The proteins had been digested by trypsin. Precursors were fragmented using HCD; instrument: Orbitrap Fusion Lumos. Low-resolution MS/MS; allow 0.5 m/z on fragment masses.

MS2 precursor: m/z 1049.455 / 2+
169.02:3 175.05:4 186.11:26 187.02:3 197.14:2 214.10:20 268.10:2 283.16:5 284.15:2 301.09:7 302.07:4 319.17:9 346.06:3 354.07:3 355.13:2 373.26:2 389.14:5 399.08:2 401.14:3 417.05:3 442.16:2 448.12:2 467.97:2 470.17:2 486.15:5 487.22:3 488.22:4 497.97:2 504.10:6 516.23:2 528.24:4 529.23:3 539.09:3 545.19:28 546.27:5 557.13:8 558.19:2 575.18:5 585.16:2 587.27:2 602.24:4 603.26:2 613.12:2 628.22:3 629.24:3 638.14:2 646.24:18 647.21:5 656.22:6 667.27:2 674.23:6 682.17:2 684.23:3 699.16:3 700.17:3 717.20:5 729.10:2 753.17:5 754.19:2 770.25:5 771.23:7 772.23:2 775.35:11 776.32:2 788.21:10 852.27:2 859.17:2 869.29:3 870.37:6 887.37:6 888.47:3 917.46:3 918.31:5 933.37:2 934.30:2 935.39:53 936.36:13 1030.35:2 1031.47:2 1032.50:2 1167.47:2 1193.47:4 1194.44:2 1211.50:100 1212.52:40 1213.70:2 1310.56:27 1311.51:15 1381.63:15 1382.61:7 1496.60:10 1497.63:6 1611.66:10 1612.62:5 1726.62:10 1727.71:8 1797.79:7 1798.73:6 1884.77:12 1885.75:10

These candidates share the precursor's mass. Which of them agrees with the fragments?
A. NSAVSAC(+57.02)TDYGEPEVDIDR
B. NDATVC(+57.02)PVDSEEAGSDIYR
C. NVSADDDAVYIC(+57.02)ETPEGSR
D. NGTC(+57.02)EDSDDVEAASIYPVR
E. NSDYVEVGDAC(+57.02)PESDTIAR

(C)

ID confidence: confident, 99%
Explained peaks:
y1 +R	175.05
y3 +GS	319.17
y4 +E	448.12
y5 +P	545.19
y6 +T	646.24
y7 +E	775.35
y8 +C(+57.02)	935.39
y10 +YI	1211.50
y11 +V	1310.56
y12 +A	1381.63
y13 +D	1496.60
y14 +D	1611.66
y15 +D	1726.62
y16 +A	1797.79
y17 +S	1884.77
b2 +NV	214.10
b5 +SAD	487.22
b6 +D	602.24
b7 +D	717.20
b8 +A	788.21
b9 +V	887.37
y5-NH3	528.24
y6-H2O	628.22
y8-NH3	918.31
y10-H2O	1193.47
b2-NH3	197.14
b3-H2O	283.16
b4-H2O	354.07
b5-NH3	470.17
b6-NH3	585.16
b7-H2O	699.16
b8-H2O	770.25
b8-NH3	771.23
b9-H2O	869.29
b9-NH3	870.37
b10-H2O	1032.50
a2	186.11
y5 isotope	546.27
b6 isotope	603.26
y6 isotope	647.21
b8-NH3 isotope	772.23
y7 isotope	776.32
b9 isotope	888.47
y8 isotope	936.36
y10 isotope	1212.52
y11 isotope	1311.51
y12 isotope	1382.61
y13 isotope	1497.63
y14 isotope	1612.62
y15 isotope	1727.71
y16 isotope	1798.73
y17 isotope	1885.75